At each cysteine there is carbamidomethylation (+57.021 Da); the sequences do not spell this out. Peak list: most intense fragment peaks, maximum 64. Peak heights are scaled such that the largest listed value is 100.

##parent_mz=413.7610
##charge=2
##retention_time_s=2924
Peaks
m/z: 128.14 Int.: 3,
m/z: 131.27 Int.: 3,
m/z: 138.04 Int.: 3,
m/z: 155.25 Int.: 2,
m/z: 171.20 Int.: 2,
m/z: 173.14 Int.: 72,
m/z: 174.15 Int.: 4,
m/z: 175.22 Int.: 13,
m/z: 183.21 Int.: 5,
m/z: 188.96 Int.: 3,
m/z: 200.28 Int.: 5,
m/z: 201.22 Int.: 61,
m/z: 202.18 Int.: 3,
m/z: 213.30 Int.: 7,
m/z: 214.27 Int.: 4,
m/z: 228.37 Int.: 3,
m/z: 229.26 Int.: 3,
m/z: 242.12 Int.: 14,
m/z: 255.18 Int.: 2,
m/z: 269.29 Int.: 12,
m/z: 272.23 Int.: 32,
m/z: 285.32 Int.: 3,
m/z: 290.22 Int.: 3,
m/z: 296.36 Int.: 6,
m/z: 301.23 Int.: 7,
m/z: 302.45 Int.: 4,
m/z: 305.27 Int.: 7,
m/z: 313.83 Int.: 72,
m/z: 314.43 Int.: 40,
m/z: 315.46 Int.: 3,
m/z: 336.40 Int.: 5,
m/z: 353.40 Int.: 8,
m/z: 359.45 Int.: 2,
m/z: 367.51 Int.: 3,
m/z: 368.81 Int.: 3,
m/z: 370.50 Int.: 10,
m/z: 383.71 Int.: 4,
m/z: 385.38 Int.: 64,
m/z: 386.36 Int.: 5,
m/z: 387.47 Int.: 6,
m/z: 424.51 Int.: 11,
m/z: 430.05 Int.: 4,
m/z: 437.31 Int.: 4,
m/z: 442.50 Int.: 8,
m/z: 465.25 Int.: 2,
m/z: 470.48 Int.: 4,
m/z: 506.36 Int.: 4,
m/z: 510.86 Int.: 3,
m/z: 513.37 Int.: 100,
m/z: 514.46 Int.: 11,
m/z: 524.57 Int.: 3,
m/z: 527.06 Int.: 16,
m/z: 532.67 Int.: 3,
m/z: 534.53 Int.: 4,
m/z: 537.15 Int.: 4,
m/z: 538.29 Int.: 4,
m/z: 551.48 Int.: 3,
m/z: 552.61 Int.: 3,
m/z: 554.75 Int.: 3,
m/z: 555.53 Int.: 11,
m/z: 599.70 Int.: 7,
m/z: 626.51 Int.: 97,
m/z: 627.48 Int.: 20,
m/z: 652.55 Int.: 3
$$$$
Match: SLLQLPR - 99%
Modified residues: none; Calculated monoisotopic mass: 825.5072 Da; Mass error: +0.3 ppm; Bonds covered: 6 of 6; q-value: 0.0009; Neutral mass: 825.507 Da; Order not fixed by the main ion series: none
Assigned peaks: 173.14 is a2, 175.22 is y1, 183.21 is b2-H2O, 201.22 is b2, 272.23 is y2, 296.36 is b3-H2O, 313.83 is y5++, 370.50 is y6++, 385.38 is y3, 386.36 is y3 13C, 513.37 is y4, 514.46 is y4 13C, 555.53 is b5, 626.51 is y5, 627.48 is y5 13C, 652.55 is b6

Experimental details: The sample under study is from Sus scrofa domesticus. enzyme=trypsin. How were the spectra acquired? On LTQ Orbitrap Velos, using CID. Fragment m/z values are accurate only to about 0.5.